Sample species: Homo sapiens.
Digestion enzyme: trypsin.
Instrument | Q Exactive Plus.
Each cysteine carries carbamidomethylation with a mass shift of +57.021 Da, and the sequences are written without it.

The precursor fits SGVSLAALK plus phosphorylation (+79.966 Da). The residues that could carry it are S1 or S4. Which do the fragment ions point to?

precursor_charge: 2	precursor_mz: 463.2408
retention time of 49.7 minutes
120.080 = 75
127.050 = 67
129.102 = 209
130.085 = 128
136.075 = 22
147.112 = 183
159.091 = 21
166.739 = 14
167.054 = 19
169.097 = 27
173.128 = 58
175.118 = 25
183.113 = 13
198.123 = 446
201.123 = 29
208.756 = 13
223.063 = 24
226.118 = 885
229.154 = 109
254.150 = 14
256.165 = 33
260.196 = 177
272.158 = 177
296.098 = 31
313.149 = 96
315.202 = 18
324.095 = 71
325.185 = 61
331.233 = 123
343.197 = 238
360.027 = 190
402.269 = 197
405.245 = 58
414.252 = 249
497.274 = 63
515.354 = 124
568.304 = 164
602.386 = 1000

Answer: S1 (S[Phospho]GVSLAALK). b3 at 324.095 and y6 at 602.386 will fit S1 but will not fit S4.

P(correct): 99%
Fragment annotation: 602.386 is y6, 226.118 is b3-H3PO4, 414.252 is parent-H3PO4²⁺, 343.197 is int SLAA, 129.102 is y1-H2O, 402.269 is y4, 147.112 is y1, 260.196 is y2, 272.158 is int SLA, 568.304 is b7-H3PO4, 130.085 is y1-NH3, 515.354 is y5, 331.233 is y3, 313.149 is b4-H3PO4, 324.095 is b3, 127.050 is b2-H3PO4, 497.274 is b6-H3PO4, 173.128 is int SL-CO, 256.165 is int LAA, 296.098 is a3, 201.123 is int SL, 254.150 is int SLA-H2O, 183.113 is int SL-H2O